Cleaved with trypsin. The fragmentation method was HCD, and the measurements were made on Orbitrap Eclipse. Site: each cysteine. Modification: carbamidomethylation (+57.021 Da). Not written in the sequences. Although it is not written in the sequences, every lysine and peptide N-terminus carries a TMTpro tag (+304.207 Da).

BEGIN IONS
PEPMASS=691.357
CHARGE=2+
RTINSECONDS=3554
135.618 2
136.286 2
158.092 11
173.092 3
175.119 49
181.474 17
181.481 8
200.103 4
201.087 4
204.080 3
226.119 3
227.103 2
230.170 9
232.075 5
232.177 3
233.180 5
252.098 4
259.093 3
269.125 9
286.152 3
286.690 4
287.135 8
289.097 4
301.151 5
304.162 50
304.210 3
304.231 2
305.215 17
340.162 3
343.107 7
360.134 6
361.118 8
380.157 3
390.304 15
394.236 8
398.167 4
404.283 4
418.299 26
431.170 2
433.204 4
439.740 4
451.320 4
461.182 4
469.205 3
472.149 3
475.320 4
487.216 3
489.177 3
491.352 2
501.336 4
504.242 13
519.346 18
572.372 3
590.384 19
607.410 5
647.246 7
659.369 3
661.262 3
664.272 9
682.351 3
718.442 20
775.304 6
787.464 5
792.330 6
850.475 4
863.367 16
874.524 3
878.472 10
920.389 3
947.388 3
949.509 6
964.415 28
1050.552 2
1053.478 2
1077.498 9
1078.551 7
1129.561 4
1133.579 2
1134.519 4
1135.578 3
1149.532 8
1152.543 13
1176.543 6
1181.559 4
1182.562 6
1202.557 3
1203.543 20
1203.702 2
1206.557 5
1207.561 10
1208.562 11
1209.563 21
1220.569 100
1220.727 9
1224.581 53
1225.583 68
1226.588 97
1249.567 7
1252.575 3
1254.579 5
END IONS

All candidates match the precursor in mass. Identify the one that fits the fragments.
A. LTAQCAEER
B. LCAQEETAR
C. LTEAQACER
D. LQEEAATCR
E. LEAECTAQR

Best fit: A
Matched b and y ions stand at 15 for A, 3 for B, 7 for C, 3 for D and 3 for E.

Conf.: 99%
Identified fragments:
y1 +R 175.119
y2 +E 304.162
y3 +E 433.204
y4 +A 504.242
y5 +C 664.272
y6 +Q 792.330
y7 +A 863.367
y8 +T 964.415
b1 +L 418.299
b2 +T 519.346
b3 +A 590.384
b4 +Q 718.442
b5 +C 878.472
b6 +A 949.509
b7 +E 1078.551
y1-NH3 158.092
y2-H2O 286.152
y2-NH3 287.135
y4-NH3 487.216
y5-NH3 647.246
y6-NH3 775.304
y8-NH3 947.388
b2-H2O 501.336
b3-H2O 572.372
a1 390.304
a2 491.352
a5 850.475
a7 1050.552
parent-H2O²⁺ 682.351
internal TAQ 301.151
internal CAE-H2O 343.107
internal AQC 360.134
internal CAE 361.118
internal AQCA 431.170
internal TAQC 461.182
internal QCAE 489.177
whole tag 305.215